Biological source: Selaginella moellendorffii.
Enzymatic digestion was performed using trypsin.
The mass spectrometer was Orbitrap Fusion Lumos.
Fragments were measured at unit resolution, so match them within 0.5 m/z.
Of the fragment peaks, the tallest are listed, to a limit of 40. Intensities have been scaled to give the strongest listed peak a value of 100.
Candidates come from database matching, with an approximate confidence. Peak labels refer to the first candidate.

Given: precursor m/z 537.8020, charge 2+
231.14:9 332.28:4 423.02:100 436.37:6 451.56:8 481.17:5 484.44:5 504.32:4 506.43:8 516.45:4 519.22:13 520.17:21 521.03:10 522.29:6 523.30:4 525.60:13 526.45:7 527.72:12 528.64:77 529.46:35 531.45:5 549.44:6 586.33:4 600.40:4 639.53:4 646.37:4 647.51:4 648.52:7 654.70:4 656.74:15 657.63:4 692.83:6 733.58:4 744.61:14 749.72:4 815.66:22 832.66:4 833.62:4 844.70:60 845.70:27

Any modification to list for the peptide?
No, none.

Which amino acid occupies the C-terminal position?
R (arginine).

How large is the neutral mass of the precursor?
It comes to 1073.589 Da, via (m/z − 1.00728) × 2.

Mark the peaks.
436.37 (y3), 549.44 (y4), 648.52 (y5), 844.70 (y7), 423.02 (y7++), 231.14 (b2), 526.45 (b5), 639.53 (b6), 531.45 (y4-H2O), 528.64 (precursor-H2O++), 845.70 (y7 13C)

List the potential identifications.
TEPVVLFNR
Probability correct: 95%

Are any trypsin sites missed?
None.

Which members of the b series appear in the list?
b2, b5 and b6.

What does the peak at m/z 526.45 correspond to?
m/z 526.45 is assigned as b5, that is, the first 5 residues (TEPVV), charge 1+.